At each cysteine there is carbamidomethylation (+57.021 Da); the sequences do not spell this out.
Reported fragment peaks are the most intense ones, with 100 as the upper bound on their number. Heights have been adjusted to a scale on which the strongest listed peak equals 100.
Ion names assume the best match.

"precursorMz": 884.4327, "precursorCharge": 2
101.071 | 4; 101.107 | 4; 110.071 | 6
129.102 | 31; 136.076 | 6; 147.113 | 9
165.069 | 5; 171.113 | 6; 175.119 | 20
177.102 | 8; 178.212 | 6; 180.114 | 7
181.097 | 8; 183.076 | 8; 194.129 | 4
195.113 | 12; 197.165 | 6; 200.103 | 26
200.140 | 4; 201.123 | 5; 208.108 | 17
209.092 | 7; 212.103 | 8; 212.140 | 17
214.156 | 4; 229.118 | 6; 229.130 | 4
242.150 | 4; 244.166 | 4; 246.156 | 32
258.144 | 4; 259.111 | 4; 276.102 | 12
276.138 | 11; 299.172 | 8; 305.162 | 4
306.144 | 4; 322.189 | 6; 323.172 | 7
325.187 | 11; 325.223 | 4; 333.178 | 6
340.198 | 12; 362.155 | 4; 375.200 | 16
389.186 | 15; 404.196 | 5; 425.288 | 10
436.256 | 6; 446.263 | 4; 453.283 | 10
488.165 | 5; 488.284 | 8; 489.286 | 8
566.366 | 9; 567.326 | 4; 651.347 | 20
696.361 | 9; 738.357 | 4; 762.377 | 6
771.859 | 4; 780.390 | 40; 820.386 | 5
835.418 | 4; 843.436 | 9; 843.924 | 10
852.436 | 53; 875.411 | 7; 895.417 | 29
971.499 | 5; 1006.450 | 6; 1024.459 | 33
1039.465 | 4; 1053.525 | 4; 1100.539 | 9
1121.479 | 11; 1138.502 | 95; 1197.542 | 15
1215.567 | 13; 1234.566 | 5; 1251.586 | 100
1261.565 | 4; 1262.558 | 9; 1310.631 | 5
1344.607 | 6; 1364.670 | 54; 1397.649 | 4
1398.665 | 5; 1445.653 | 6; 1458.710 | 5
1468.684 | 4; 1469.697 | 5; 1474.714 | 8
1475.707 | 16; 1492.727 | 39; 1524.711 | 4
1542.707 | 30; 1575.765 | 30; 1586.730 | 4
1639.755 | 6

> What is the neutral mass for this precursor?
Result 1766.851 Da; calc: (m/z − 1.00728) × 2.

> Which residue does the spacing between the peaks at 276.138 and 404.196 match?
The residue matching the gap of 128.058 is glutamine (Q), residue mass 128.059.

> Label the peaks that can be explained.
mz,ion
101.071,Imm-Q
101.107,a(1)
136.076,Imm-Y
175.119,y(1)
212.140,b(2)-64
214.156,int. QL-28
229.130,y(2)-17
242.150,int. QL
246.156,y(2)
259.111,b(2)-17
276.102,int. M[+15.9949]Q
276.138,b(2)
340.198,b(3)-64
375.200,y(3)
389.186,int. M[+15.9949]QL
404.196,b(3)
453.283,b(4)-64
488.165,int. NEDE
488.284,y(4)
566.366,b(5)-64
651.347,y(5)
738.357,y(12)-17^2
762.377,y(6)-18
780.390,y(6)
820.386,y(13)^2
852.436,precursor-64^2
895.417,y(7)
1006.450,y(8)-18
1024.459,y(8)
1053.525,b(9)-64
1121.479,y(9)-17
1138.502,y(9)
1234.566,y(10)-17
1251.586,y(10)
1364.670,y(11)
1458.710,b(12)-64
1474.714,y(12)-18
1475.707,y(12)-17
1492.727,y(12)
1575.765,y(13)-64
1639.755,y(13)

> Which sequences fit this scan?
  KM[+15.9949]QLLNEDEYIEAR - 0.99

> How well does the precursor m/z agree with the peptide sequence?
The calculated m/z equals 884.4327; accordingly, the error equals 0.0 ppm.

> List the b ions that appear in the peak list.
b2 and b3.